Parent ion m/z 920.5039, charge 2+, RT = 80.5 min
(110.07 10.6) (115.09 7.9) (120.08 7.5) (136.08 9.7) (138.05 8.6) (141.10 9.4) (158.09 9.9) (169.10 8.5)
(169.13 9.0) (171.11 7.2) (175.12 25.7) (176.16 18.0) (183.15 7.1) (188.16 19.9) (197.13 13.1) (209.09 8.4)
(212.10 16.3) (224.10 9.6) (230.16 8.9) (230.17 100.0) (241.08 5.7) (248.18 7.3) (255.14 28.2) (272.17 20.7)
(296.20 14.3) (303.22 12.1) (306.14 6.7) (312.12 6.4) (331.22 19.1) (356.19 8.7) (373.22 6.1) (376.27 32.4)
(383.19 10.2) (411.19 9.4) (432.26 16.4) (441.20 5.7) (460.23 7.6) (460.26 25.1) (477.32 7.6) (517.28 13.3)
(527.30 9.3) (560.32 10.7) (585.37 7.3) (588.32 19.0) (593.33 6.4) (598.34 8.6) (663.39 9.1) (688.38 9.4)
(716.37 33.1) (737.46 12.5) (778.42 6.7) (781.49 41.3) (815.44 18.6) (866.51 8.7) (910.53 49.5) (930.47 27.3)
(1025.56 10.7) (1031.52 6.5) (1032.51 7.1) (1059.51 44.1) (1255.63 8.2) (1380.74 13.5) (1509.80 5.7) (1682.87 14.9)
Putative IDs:
#1 [TMT6plex]-TEGAQVDEPVVITPR (prob. 99%)
Modifications: a TMT 6/10/11-plex tag on the N-terminus | Chemical formula: C77[13C]4H135N20[15N]O27 | Monoisotopic mass: 1838.9941 Da | Precursor mass error: -0.5 ppm | Explained intensity: 65% | Cleavages seen: 12 of 14 | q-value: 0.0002 | Species: Homo sapiens | Measured neutral mass: 1838.993 Da | Residues whose order the peaks leave open: P9-V10, V11-I12
Labelled peaks: 175.12 y1, 272.17 y2, 373.22 y3, 585.37 y5, 781.49 y7, 910.53 y8, 1025.56 y9, 1380.74 y13, 331.22 b1, 460.26 b2, 517.28 b3, 588.32 b4, 716.37 b5, 815.44 b6, 930.47 b7, 1059.51 b8, 1255.63 b10, 158.09 y1-17, 255.14 y2-17, 356.19 y3-17, 303.22 a1, 432.26 a2, 560.32 a4, 688.38 a5, 1031.52 a8, 169.13 int(PV-28), 197.13 int(PV), 296.20 int(PVV), 441.20 int(VDEP), 230.17 tag ion

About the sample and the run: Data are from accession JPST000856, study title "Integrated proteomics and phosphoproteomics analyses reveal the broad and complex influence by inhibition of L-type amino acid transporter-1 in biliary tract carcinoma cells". The origin of the sample is Homo sapiens. The enzyme used for digestion was trypsin. Acquisition was done on Q Exactive.